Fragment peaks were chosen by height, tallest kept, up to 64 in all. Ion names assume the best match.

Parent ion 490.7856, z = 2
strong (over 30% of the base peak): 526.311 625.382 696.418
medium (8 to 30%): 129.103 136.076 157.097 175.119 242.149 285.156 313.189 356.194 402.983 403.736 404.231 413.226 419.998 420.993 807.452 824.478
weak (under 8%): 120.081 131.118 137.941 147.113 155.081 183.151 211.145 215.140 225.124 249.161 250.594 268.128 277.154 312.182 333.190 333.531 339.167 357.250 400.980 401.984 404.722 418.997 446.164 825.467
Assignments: y1 at 175.119, y2 at 312.182, y3 at 413.226, y4 at 526.311, y5 at 625.382, y5^2+ at 313.189, y6 at 696.418, y7 at 824.478, b1 at 157.097, b2 at 285.156, b3 at 356.194, b7^2+ at 403.736, y7-NH3 at 807.452, y7-NH3^2+ at 404.231, b2-NH3 at 268.128, b3-NH3 at 339.167, a1 at 129.103, internal-LT at 215.140
Call: [Carbamyl]-LQAVLTHR
Estimated probability: 85%
Mods: carbamylation on the N-terminus
Molecular formula: C42H73N15O12
Measured neutral mass: 979.557 Da
Residues the ladder does not order: none

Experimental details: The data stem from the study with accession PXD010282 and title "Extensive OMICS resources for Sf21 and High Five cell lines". The study's record names Spodoptera frugiperda and Trichoplusia ni. Sample conditions: strain: High Five; material: cells; extract: tryptic peptides, high pH reversed-phase prefractionated; method: MaxQuant Andromeda peak list, HCD FTMS. Enzymatic digestion was performed using trypsin. The software merged each recognised isotope cluster into one peak at charge 1.